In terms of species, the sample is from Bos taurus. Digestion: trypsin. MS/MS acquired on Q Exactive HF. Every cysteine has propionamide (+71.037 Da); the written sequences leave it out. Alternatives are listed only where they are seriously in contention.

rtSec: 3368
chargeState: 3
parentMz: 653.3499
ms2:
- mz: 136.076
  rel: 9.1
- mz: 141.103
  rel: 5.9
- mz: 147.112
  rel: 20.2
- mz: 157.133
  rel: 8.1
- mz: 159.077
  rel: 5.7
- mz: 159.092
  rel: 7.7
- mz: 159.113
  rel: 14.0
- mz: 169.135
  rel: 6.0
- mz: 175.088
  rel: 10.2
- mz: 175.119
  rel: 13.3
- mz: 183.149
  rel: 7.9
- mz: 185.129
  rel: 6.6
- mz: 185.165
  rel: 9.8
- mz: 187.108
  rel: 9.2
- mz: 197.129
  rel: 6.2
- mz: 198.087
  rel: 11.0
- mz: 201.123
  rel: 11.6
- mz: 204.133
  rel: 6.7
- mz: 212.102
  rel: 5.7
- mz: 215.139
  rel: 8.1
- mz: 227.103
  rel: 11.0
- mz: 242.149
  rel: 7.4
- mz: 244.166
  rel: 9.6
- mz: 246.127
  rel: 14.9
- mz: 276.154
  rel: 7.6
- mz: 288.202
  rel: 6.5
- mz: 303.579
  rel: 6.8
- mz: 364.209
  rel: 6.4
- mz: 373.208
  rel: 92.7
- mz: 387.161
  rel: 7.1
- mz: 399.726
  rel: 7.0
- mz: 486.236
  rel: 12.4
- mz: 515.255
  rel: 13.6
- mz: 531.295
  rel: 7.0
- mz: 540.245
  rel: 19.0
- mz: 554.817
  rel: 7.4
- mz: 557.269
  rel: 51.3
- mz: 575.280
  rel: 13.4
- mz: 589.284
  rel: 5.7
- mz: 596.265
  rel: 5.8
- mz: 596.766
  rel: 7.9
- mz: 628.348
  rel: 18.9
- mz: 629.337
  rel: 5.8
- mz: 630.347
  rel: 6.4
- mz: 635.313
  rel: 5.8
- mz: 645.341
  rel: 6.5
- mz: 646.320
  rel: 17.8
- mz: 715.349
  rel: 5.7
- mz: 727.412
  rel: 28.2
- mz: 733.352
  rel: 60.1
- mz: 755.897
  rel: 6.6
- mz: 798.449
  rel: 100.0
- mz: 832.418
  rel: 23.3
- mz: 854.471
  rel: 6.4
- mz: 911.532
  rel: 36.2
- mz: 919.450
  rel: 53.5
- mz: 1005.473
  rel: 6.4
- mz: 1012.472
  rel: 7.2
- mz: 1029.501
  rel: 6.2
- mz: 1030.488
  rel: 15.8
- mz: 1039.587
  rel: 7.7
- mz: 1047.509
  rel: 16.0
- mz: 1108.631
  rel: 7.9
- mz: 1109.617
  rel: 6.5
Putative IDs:
1. KLAEWVAIQSVSAW[Oxidation]PEK (prob. 90%)
Modified residues: oxidation on W14 | Calculated mass: 1957.0309 Da | Matched intensity: 69% | Bonds covered: 12 of 16 | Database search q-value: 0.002 | Protein: Cytosolic non-specific dipeptidase (CNDP2, Q3ZC84) | Neutral mass: 1957.028 Da | Order not shown by the fragments: K1-W5
Ions assigned: 798.449 = b7, 373.208 = y3, 733.352 = y6, 919.450 = y8, 557.269 = y4-H2O, 911.532 = b8, 727.412 = b6, 832.418 = y7, 147.112 = y1, 628.348 = b5, 646.320 = y5, 1047.509 = y9, 1030.488 = y9-NH3, 515.255 = y9-H2O++, 575.280 = y4, 486.236 = int. AEWV, 227.103 = int. PE, 187.108 = y3++, 157.133 = int. LA-CO, 1039.587 = b9, 159.092 = immonium W, 276.154 = y2, 242.149 = int. IQ, 399.726 = b7++, 185.129 = int. LA, 364.209 = b6++, 1029.501 = y9-H2O, 159.077 = int. SA